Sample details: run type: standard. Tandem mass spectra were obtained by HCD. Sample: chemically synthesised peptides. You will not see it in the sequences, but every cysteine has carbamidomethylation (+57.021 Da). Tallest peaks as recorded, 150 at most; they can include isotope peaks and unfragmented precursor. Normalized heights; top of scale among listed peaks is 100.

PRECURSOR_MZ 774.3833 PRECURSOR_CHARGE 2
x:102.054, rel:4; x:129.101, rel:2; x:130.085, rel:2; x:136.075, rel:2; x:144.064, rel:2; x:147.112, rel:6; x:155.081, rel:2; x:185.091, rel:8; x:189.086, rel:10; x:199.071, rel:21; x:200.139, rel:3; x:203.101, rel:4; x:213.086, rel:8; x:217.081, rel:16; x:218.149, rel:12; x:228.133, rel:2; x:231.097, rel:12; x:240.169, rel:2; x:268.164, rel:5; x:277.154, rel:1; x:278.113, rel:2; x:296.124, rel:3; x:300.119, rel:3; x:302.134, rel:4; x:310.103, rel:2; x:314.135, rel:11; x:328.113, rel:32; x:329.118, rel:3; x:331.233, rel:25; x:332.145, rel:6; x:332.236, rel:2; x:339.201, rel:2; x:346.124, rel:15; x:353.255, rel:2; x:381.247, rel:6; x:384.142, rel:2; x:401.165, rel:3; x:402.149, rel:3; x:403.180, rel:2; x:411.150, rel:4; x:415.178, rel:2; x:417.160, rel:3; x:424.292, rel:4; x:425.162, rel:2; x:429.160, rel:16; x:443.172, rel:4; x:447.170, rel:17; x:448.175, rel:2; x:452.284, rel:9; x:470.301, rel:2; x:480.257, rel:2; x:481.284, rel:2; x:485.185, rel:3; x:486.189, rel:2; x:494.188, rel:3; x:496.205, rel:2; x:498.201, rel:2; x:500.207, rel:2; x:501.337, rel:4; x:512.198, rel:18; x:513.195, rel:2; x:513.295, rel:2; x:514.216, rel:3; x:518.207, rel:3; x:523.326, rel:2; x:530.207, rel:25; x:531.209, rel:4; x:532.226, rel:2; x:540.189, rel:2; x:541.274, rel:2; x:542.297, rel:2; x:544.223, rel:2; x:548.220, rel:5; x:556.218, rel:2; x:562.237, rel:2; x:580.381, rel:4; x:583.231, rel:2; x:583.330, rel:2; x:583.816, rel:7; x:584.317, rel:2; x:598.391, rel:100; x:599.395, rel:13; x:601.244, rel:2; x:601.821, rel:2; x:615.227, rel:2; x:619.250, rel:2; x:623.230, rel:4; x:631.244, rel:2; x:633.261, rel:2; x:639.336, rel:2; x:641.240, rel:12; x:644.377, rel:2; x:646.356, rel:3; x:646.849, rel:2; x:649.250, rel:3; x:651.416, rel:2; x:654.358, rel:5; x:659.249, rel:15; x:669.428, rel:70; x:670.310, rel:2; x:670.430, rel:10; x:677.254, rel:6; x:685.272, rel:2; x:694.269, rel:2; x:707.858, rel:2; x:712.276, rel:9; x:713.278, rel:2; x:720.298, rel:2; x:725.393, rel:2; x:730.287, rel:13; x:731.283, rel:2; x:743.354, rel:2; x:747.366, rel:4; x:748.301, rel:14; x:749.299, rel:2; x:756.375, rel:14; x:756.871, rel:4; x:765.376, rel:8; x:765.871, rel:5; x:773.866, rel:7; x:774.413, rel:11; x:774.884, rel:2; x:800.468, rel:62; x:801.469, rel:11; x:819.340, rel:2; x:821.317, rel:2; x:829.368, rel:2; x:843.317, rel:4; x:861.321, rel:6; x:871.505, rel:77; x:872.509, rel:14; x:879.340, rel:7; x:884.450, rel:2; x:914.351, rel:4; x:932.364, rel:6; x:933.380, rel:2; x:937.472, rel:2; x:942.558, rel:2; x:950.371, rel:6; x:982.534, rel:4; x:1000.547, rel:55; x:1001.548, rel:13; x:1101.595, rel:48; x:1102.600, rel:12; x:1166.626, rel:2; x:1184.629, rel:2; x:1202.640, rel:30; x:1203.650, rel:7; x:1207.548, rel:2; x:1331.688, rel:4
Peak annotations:
mz,ion
102.054,imm E
129.101,y1-H2O
130.085,y1-NH3
147.112,y1
155.081,PG internal
185.091,TT-H2O internal
189.086,a2
199.071,b2-H2O
200.139,y2-H2O
203.101,TT internal
213.086,TE-H2O internal
217.081,b2
218.149,y2
231.097,TE internal
268.164,PGI internal
302.134,TEA internal
314.135,TET-H2O internal
328.113,b3-H2O
329.118,b3-H2O iso1
331.233,y3
332.145,TET internal
332.236,y3 iso1
339.201,APGI internal
346.124,b3
381.247,PGIL internal
403.180,TTEA internal
429.160,b4-H2O
447.170,b4
448.175,b4 iso1
452.284,PGILA internal
501.337,y5
530.207,b5-H2O
531.209,b5-H2O iso1
542.297,y11-H2O 2+
548.220,b5
598.391,y6
599.395,y6 iso1
601.821,y12 2+
659.249,b6-H2O
669.428,y7
670.430,y7 iso1
677.254,b6
707.858,y14-H2O 2+
720.298,a7
730.287,b7-H2O
748.301,b7
749.299,b7 iso1
765.376,p-H2O 2+
765.871,p-H2O 2+ iso1
800.468,y8
801.469,y8 iso1
861.321,b8-H2O
871.505,y9
872.509,y9 iso1
879.340,b8
932.364,b9-H2O
950.371,b9
982.534,y10-H2O
1000.547,y10
1001.548,y10 iso1
1101.595,y11
1102.600,y11 iso1
1184.629,y12-H2O
1202.640,y12
1203.650,y12 iso1
1331.688,y13
Peptide call: DTETTEAMAPGILAK 99%
Modifications: none; Chemical formula: C65H110N16O25S; Calculated mass: 1546.7549 Da; Error: -1.8 ppm; Explained intensity: 79%; Neutral mass: 1546.752 Da; Stretches of unproven order: D1-T2, G11-I12